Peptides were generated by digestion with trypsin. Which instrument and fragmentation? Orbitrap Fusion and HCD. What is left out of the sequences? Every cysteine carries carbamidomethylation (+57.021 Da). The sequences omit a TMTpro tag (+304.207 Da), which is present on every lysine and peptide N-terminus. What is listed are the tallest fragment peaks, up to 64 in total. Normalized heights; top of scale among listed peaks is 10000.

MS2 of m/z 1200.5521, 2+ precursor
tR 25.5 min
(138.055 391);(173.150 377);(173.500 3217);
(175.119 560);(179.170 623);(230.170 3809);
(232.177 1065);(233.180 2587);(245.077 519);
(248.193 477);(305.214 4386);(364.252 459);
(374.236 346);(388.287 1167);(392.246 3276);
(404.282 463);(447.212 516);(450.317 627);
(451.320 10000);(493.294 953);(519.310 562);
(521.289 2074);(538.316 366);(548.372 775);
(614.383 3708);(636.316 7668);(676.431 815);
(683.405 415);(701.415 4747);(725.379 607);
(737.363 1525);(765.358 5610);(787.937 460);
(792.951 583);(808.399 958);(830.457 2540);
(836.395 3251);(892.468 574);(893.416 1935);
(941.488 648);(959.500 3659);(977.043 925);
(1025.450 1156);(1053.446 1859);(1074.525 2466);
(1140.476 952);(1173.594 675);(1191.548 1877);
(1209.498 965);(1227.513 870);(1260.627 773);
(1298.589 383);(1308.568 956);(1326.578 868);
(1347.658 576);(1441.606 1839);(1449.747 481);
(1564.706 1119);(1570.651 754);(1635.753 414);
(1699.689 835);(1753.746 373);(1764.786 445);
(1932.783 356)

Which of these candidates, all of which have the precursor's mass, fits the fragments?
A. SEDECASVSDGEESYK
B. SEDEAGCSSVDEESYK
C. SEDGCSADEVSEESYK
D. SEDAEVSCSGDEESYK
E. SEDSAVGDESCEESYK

B; SEDEAGCSSVDEESYK. Count the b and y ions that match: 14 for A, 25 for B, 12 for C, 16 for D and 12 for E.

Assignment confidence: 99%
Annotation: 451.320 y1; 614.383 y2; 701.415 y3; 830.457 y4; 959.500 y5; 1074.525 y6; 1173.594 y7; 1260.627 y8; 1347.658 y9; 1564.706 y11; 1635.753 y12; 1764.786 y13; 392.246 b1; 521.289 b2; 636.316 b3; 765.358 b4; 836.395 b5; 893.416 b6; 1053.446 b7; 1140.476 b8; 1227.513 b9; 1326.578 b10; 1441.606 b11; 1570.651 b12; 1699.689 b13; 683.405 y3-H2O; 941.488 y5-H2O; 1209.498 b9-H2O; 1308.568 b10-H2O; 364.252 a1; 493.294 a2; 737.363 a4; 808.399 a5; 1025.450 a7; 1298.589 a10; 1191.548 precursor-H2O++; 245.077 internal-ED; 305.214 intact tag